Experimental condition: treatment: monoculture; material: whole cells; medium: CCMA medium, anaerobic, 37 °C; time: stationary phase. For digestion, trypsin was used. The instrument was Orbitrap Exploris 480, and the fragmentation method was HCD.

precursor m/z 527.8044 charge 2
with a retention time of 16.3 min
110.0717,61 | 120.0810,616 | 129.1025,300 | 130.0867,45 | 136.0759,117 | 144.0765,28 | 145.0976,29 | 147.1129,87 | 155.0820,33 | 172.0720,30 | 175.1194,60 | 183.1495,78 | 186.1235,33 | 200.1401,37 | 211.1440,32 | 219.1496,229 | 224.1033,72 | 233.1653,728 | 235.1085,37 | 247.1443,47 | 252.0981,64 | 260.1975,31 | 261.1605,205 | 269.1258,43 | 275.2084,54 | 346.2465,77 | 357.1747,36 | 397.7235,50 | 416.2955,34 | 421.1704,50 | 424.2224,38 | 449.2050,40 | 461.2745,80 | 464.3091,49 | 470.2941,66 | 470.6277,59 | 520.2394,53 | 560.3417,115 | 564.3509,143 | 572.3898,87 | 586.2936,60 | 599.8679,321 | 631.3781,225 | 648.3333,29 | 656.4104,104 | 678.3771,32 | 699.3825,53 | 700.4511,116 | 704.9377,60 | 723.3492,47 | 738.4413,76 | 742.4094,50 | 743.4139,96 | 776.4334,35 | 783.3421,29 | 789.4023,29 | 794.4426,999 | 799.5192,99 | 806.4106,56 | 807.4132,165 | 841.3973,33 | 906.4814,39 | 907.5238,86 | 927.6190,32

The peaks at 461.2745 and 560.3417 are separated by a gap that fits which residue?
Peak-to-peak difference 99.0672; matches valine (V), residue mass 99.0684.

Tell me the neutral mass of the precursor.
Multiplying (m/z − 1.00728) by 2 gives a neutral mass of 1053.594 Da.

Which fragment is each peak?
147.1129 (y1+ +K) | 275.2084 (y2+ +K) | 346.2465 (y3+ +A) | 461.2745 (y4+ +D) | 560.3417 (y5+ +V) | 631.3781 (y6+ +A) | 794.4426 (y7+ +Y) | 397.7235 (y7++) | 907.5238 (y8+ +I) | 261.1605 (b2+ +FI) | 424.2224 (b3+ +Y) | 129.1025 (y1-H2O+) | 130.0867 (y1-NH3+) | 776.4334 (y7-H2O+) | 233.1653 (a2+) | 200.1401 (int AK) | 235.1085 (int YA) | 357.1747 (int AVDA) | 449.2050 (int YAVD) | 120.0810 (immonium F) | 136.0759 (immonium Y)

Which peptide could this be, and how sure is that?
FIYAVDAKK
Certainty: confident, 99%
Probable second peptide in the scan: NGPLAAEKVQGVKIR (3+), giving 172.0720 (b2+) | 175.1194 (y1+) | 269.1258 (b3+) | 416.2955 (y3+) | 572.3898 (y5+) | 700.4511 (y6+) | 799.5192 (y7+)